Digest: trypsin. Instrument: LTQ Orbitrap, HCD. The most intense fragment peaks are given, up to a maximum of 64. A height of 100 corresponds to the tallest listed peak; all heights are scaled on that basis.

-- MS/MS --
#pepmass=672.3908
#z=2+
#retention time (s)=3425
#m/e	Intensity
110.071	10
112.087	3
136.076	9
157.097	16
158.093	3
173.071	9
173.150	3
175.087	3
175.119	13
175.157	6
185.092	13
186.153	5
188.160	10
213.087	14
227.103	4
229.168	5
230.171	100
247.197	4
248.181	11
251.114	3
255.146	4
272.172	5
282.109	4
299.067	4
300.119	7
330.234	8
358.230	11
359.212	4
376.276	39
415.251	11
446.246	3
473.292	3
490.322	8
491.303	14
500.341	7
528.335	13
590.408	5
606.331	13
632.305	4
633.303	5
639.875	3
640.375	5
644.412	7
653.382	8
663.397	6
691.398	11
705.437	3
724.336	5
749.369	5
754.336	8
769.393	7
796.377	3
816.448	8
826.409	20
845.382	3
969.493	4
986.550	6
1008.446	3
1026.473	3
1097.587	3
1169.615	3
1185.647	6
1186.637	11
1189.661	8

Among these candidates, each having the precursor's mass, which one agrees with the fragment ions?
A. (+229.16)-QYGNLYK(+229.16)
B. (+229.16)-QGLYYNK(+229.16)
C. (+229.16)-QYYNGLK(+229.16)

B, peptide (+229.16)-QGLYYNK(+229.16). Matched b and y ions: 3 for A, 9 for B and 3 for C.

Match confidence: very high
Fragment ions: 376.276 (y1+) | 490.322 (y2+) | 653.382 (y3+) | 816.448 (y4+) | 986.550 (y6+) | 358.230 (b1+) | 415.251 (b2+) | 528.335 (b3+) | 691.398 (b4+) | 473.292 (y2-NH3+) | 330.234 (a1+) | 500.341 (a3+) | 136.076 (Y immonium) | 230.171 (tag ion)